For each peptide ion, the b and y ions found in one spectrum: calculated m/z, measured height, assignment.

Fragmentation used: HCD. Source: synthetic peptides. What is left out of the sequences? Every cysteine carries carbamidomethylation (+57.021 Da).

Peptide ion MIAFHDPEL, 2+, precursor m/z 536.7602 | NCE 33
132.10	50	y1
245.13	59	b2
316.17	17	b3
358.20	37	y3
463.24	2	b4
473.22	21	y4
600.30	10	b5
610.28	44	y5
715.32	38	b6
757.35	19	y6
828.39	100	y7

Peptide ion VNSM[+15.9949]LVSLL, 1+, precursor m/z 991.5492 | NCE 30
214.12	15	b2
301.15	24	b3
448.19	50	b4
561.27	100	b5
660.34	22	b6
747.37	8	b7

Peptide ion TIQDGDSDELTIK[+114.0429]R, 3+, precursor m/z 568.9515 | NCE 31
175.12	16	y1
215.14	28	b2
265.67	2	y3²⁺
316.20	6	y4²⁺
343.20	6	b3
372.74	4	y5²⁺
417.26	34	y2
458.22	2	b4
530.34	39	y3
538.29	4	y8²⁺
595.80	1	y9²⁺
630.27	2	b6
631.39	100	y4
681.83	7	y11²⁺
717.30	2	b7
744.47	32	y5
745.86	8	y12²⁺
832.33	6	b8
873.52	14	y6
961.37	9	b9
988.54	10	y7
1075.57	9	y8
1190.60	2	y9
1247.62	6	y10
1362.65	3	y11

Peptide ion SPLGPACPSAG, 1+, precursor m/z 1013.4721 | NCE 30
185.09	5	b2
298.18	3	b3
331.16	7	y4
355.20	8	b4
452.25	3	b5
491.19	100	y5
523.29	29	b6
562.23	4	y6
659.28	24	y7
683.32	8	b7
716.30	35	y8
829.39	6	y9
926.44	7	y10

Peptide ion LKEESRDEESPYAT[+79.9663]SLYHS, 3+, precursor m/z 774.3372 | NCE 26
242.19	22	b2
243.11	24	y2
371.23	7	b3
406.17	11	y3
500.27	6	b4
558.76	13	b9²⁺
559.73	46	y9²⁺
602.28	42	b10²⁺
606.29	15	y5
650.80	21	b11²⁺
732.34	15	b12²⁺
767.85	14	b13²⁺
911.37	12	y15²⁺
958.42	11	b16²⁺
975.89	13	y16²⁺
1040.41	100	y17²⁺
1116.52	12	b9
1118.46	23	y9
1203.55	23	b10

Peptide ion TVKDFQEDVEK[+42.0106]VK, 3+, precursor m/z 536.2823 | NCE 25
147.11	12	y1
201.12	44	b2
246.18	9	y2
273.17	1	y4²⁺
322.70	11	y5²⁺
329.22	1	b3
360.19	22	b6²⁺
380.22	5	y6²⁺
416.29	24	y3
424.71	13	b7²⁺
444.25	5	b4
444.74	3	y7²⁺
482.22	28	b8²⁺
508.77	3	y8²⁺
531.76	3	b9²⁺
545.33	87	y4
591.31	10	b5
644.40	45	y5
681.33	2	b11²⁺
703.86	100	y11²⁺
719.37	19	b6
753.40	9	y12²⁺
759.42	60	y6
848.41	5	b7
888.47	40	y7
963.44	21	b8
1062.51	1	b9
1278.62	1	y10

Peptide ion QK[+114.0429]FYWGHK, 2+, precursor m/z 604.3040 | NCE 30
147.11	44	y1
284.17	34	y2
341.19	51	y3
371.20	6	b2
518.27	9	b3
527.27	60	y4
531.25	19	b7²⁺
540.27	9	y7²⁺
690.34	50	y5
837.40	100	y6
1061.50	6	b7
1079.54	10	y7

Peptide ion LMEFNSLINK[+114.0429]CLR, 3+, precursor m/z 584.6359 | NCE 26
175.12	6	y1
245.13	25	b2
288.20	3	y2
374.17	5	b3
402.71	7	y5²⁺
448.23	9	y3
459.25	7	y6²⁺
515.79	2	y7²⁺
559.31	3	y8²⁺
616.33	12	y9²⁺
635.29	1	b5
689.87	27	y10²⁺
690.37	24	y4
722.32	5	b6
754.39	100	y11²⁺
804.41	31	y5
819.91	45	y12²⁺
835.40	4	b7
917.50	26	y6
1030.58	5	y7
1231.66	2	y9

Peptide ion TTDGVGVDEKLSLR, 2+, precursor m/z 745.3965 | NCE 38
175.12	13	y1
203.10	15	b2
288.20	4	y2
318.13	4	b3
375.15	18	b4
375.24	13	y3
430.75	4	y7²⁺
474.22	1	b5
480.28	2	y8²⁺
488.32	13	y4
508.79	12	y9²⁺
558.32	5	y10²⁺
586.84	6	y11²⁺
616.41	21	y5
644.35	2	y12²⁺
694.87	3	y13²⁺
745.46	39	y6
860.48	43	y7
959.55	16	y8
1016.57	100	y9
1115.64	9	y10
1172.66	21	y11
1287.69	17	y12

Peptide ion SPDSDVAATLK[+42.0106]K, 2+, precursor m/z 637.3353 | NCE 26
147.11	15	y1
185.09	25	b2
300.12	36	b3
317.22	24	y2
387.15	16	b4
430.30	14	y3
502.18	40	b5
531.35	31	y4
545.29	2	y10²⁺
593.82	79	y11²⁺
601.25	30	b6
602.39	46	y5
672.28	14	b7
673.42	100	y6
743.32	10	b8
772.49	40	y7
844.37	4	b9
887.52	34	y8
957.45	3	b10
974.55	40	y9
1089.58	47	y10
1127.56	6	b11

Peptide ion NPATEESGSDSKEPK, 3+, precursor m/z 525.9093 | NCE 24
212.10	33	b2
244.17	47	y2
283.14	14	b3
294.67	11	y5²⁺
373.21	3	y3
384.19	5	b4
424.21	8	y8²⁺
467.73	27	y9²⁺
532.25	59	y10²⁺
588.34	3	y5
596.77	32	y11²⁺
642.27	5	b6
647.29	100	y12²⁺
666.78	21	b13²⁺
682.81	74	y13²⁺
703.36	3	y6
729.30	2	b7
731.34	21	y14²⁺
790.39	2	y7
847.42	3	y8
934.45	3	y9
1063.49	3	y10

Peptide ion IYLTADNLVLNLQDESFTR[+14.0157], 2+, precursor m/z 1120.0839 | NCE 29
189.13	6	y1
277.15	46	b2
290.18	5	y2
390.24	12	b3
437.25	5	y3
491.29	7	b4
524.28	16	y4
562.32	3	b5
653.33	18	y5
677.35	6	b6
768.35	18	y6
791.39	15	b7
896.41	32	y7
904.48	23	b8
1003.55	11	b9
1009.49	30	y8
1116.63	2	b10
1123.54	74	y9
1236.62	100	y10
1335.69	59	y11
1343.76	1	b12
1448.77	13	y12
1562.82	11	y13
1677.84	12	y14
1748.88	7	y15
1849.93	4	y16

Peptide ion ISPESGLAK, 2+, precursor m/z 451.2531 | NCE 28
147.11	7	y1
201.12	19	b2
218.15	2	y2
351.20	100	y7²⁺
388.26	2	y4
394.71	7	y8²⁺
475.29	13	y5
604.33	16	y6
701.38	53	y7
788.41	15	y8